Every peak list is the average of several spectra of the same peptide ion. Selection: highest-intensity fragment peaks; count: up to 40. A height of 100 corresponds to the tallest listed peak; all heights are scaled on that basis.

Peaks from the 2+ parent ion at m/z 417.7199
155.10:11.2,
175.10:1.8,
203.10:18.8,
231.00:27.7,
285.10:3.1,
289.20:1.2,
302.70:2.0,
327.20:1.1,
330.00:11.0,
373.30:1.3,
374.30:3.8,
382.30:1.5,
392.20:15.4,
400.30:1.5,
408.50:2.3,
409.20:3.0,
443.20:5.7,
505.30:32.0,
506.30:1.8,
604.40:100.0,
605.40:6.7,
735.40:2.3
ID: VMVLCNR
Posterior probability: 99%
Cleavages seen: 6 of 6 | Taxon: Gallus gallus
Matched peaks: 175.10 -> y1; 289.20 -> y2; 392.20 -> y3; 505.30 -> y4; 604.40 -> y5; 302.70 -> y5²⁺; 735.40 -> y6; 231.00 -> b2; 443.20 -> b4; 374.30 -> y3-H2O; 203.10 -> a2; 506.30 -> y4 iso1; 605.40 -> y5 iso1

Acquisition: The sample was obtained from Gallus gallus. Fragmentation used: CID. The fragment scans are low resolution (about ±0.5 m/z).